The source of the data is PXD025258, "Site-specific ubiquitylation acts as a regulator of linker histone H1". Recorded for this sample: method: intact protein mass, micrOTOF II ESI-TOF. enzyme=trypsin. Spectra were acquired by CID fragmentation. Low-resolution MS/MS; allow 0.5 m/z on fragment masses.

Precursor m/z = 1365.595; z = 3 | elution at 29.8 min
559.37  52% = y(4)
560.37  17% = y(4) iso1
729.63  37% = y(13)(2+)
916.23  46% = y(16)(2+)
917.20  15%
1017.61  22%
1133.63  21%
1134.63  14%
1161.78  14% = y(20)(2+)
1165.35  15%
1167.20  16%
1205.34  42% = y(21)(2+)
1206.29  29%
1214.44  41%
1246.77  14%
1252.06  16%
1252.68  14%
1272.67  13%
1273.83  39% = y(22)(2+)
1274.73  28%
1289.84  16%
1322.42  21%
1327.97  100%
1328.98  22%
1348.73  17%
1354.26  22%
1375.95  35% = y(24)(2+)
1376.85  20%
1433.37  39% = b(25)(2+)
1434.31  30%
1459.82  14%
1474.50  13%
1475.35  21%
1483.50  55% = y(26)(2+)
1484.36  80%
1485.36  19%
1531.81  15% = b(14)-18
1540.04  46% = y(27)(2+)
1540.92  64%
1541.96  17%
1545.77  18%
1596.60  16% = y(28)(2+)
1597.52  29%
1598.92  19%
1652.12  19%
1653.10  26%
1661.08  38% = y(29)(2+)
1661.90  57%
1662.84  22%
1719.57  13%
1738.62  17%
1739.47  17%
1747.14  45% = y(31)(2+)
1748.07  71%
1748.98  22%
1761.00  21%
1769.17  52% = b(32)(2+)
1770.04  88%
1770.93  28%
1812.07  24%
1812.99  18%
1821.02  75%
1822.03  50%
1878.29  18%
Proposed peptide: DNLLFGDEIITNGFHSC[+57.0215]ESDEEDRASHASSSDWTPR
Certainty: 0.90
Mods: carbamidomethylation on C17 | Calculated monoisotopic mass: 4093.7620 Da | Explained intensity: 30% | Cleavages seen: 13 of 35 | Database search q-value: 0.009